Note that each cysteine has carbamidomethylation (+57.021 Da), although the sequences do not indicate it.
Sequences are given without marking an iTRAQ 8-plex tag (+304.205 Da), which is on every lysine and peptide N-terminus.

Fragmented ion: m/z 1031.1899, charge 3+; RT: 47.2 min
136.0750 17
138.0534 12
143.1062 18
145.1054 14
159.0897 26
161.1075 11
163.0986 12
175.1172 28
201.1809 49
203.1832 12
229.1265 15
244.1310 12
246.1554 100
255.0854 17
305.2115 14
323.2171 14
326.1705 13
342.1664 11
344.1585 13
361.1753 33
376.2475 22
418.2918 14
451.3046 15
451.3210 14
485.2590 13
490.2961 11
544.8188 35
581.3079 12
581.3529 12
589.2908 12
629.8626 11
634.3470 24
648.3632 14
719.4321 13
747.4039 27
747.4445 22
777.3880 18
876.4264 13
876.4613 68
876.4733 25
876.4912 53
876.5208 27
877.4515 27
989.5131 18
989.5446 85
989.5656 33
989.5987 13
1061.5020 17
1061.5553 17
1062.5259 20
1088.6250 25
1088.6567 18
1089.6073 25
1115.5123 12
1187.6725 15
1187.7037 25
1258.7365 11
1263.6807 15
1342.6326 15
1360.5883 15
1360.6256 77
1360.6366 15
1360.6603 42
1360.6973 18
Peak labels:
mz,ion
175.1172,y1
246.1554,y2
589.2908,y5
777.3880,y7
1061.5020,y11
1360.6366,y14
376.2475,b1
490.2961,b3
634.3470,b5
747.4445,b6
876.4733,b7
989.5656,b8
1088.6250,b9
1187.7037,b10
1258.7365,b11
229.1265,y2-NH3
344.1585,y3-NH3
1342.6326,y14-H2O
719.4321,a6
159.0897,Imm-W
305.2115,tag ion
Best candidate: AGGGSLEIVVAETGWPSDGGVATSLDN[+0.9840]AR - firm, 99%
PTMs: deamidation on N27; Theoretical neutral mass: 3090.5412 Da; Precursor error: +2.1 ppm; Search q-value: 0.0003; Observed mass: 3090.548 Da; Order not shown by the fragments: G4-S5, E12-W15, P16-D18, G19-A22, T23-S24, L25-N27

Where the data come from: Sample organism: Arachis hypogaea. Proteins were proteolysed with trypsin. Analysis was carried out on TripleTOF 5600.